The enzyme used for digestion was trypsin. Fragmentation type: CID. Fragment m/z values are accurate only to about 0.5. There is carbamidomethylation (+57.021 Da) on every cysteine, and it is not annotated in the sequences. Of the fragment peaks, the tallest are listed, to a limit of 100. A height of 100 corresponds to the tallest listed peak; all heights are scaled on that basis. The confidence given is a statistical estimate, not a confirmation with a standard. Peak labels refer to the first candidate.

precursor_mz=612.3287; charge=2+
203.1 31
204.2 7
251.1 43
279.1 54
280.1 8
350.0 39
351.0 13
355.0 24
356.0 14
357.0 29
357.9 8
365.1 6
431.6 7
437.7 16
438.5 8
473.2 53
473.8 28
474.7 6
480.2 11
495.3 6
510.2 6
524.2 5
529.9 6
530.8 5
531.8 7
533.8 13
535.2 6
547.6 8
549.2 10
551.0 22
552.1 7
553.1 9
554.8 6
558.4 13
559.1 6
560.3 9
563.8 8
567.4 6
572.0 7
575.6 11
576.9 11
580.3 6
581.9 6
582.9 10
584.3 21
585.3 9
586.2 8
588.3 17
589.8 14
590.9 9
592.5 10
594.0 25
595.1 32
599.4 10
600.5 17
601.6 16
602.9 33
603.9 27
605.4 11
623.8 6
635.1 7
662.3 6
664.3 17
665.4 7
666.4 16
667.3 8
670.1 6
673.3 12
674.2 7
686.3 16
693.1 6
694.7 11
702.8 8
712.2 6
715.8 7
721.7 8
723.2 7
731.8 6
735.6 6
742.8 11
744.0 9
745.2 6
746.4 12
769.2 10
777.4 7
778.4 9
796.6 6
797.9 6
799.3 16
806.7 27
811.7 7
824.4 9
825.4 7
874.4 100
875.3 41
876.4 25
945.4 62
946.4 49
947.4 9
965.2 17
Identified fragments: {"365.1": "y3 +FAK", "480.2": "y4 +D", "664.3": "y6 +LA", "777.4": "y7 +I", "874.4": "y8 +P", "437.7": "y8^2", "945.4": "y9 +A", "473.2": "y9^2", "279.1": "b2 +FM", "350.0": "b3 +A", "560.3": "b5 +PI", "673.3": "b6 +L", "251.1": "a2", "602.9": "prec-H2O^2", "351.0": "b3 iso1", "665.4": "y6 iso1", "875.3": "y8 iso1"}
Putative peptide: FMAPILADFAK 0.99
Mods: none
Formula: C59H90N12O14S
Precursor error: +0.7 ppm
Share of listed intensity explained: 35%
Bond coverage: 7 of 10
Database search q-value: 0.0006
Stretches of unproven order: F1-M2, F9-K11